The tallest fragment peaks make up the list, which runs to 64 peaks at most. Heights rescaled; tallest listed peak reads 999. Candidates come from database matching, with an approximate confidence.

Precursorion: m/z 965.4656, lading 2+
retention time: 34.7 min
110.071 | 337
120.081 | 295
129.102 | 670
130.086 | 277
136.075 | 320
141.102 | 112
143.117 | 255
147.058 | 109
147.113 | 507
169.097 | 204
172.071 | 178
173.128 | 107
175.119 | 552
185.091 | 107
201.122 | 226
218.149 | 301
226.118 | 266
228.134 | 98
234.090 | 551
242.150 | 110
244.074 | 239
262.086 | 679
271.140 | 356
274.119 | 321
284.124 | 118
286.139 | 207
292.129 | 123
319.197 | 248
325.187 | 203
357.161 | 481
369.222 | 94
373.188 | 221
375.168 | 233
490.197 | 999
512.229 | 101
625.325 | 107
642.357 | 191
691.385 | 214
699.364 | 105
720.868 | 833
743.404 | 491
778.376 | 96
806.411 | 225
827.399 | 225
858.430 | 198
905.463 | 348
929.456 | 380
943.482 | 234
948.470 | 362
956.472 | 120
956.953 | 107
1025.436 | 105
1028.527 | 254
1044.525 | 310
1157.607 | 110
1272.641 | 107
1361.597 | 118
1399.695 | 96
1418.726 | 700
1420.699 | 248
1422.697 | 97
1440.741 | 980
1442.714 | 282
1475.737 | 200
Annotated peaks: 147.113 is y1 +K | 218.149 is y2 +A | 319.197 is y3 +T | 691.385 is y7 | 806.411 is y8 +D | 943.482 is y9 +H | 1044.525 is y10 +T | 1157.607 is y11 +L | 1272.641 is y12 +D | 1440.741 is y14 +PA | 720.868 is y14^2 | 778.376 is y15^2 +D | 262.086 is b2 +[+43.0058]-MS | 375.168 is b3 +L | 490.197 is b4 +D | 129.102 is y1-18 | 130.086 is y1-17 | 201.122 is y2-17 | 1422.697 is y14-18 | 244.074 is b2-18 | 357.161 is b3-18 | 147.058 is a1 | 234.090 is a2 | 956.472 is p-18^2 | 956.953 is p-17^2 | 141.102 is int PA-28 | 169.097 is int PA | 284.124 is int DPA | 110.071 is imm H
Proposed sequence: [+43.0058]-MSLDPADLTHDTTGLTAK
Chance of being right: 99%
Modified residues: carbamylation on the N-terminus
Formula: C80H132N22O31S
Theoretical neutral mass: 1928.9150 Da
Matched intensity: 54%
Bond coverage: 12 of 17
Order not fixed by the main ion series: M1-S2, P5-A6, T12-L15

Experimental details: The sample analysed here came from Homo sapiens. Conditions of this sample: run type: fraction series; strain: MHCC97H; material: cells; health: hepatocellular carcinoma; method: Q Exactive, data-dependent LC-MS/MS. The technique used to fragment the peptides was HCD.